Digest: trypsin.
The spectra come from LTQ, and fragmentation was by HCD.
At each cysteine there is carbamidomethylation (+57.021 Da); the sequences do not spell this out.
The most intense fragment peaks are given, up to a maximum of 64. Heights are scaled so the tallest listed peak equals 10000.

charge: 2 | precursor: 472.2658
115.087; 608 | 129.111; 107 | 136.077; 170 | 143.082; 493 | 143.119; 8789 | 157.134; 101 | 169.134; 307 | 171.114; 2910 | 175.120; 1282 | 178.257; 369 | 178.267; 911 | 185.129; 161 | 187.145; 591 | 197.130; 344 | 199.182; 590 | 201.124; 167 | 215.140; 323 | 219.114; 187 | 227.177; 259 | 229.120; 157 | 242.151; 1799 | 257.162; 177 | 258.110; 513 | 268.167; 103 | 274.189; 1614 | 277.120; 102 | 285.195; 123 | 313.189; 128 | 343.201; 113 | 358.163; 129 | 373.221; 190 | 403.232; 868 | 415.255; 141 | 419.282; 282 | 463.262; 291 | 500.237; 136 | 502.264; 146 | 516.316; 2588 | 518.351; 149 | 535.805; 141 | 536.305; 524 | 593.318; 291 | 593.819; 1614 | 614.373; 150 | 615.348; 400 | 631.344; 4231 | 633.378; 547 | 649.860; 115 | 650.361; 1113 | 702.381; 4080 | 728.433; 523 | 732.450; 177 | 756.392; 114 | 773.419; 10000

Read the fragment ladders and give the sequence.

The precursor m/z of 472.2658 at charge 2+ translates to a neutral mass of 942.517 Da.

The y-ion series, read from the C-terminus, with a start of 19.018 (water plus a proton):
y1 175.120: +156.102 = R
y2 274.189: +99.069 = V
y3 403.232: +129.043 = E
y4 516.316: +113.084 = L/I
y5 631.344: +115.028 = D
y6 702.381: +71.037 = A
y7 773.419: +71.038 = A
End of the y ladder to MH+: 170.11 = perhaps A + V, or G + L/I (order unknown)

b ladder, starting at 1.007 for a proton, read from the N-terminus:
b2 171.114: +170.107 = perhaps A + V, or G + L/I (order unknown)
b3 242.151: +71.037 = A
b4 313.189: +71.038 = A

Sequence with mass gaps: [gap 170.107]AADLEVR. L is written for L/I.

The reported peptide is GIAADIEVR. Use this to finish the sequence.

GI accounts for the 170.107 gap (calc. 170.106).
Total: 942.513 Da calculated, 942.517 Da from the precursor.

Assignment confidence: high, 99%
Matched peaks: 773.419 is y7; 143.119 is a2; 631.344 is y5; 702.381 is y6; 171.114 is b2; 516.316 is y4; 242.151 is b3; 274.189 is y2; 175.120 is y1; 403.232 is y3; 115.087 is internal-AA-CO; 258.110 is internal-AAD; 143.082 is internal-AA; 463.262 is precursor-H2O++; 257.162 is y2-NH3; 201.124 is internal-DI-CO; 185.129 is internal-IA; 229.120 is internal-DI; 358.163 is internal-DIE; 313.189 is b4; 285.195 is a4; 756.392 is y7-NH3; 157.134 is internal-IA-CO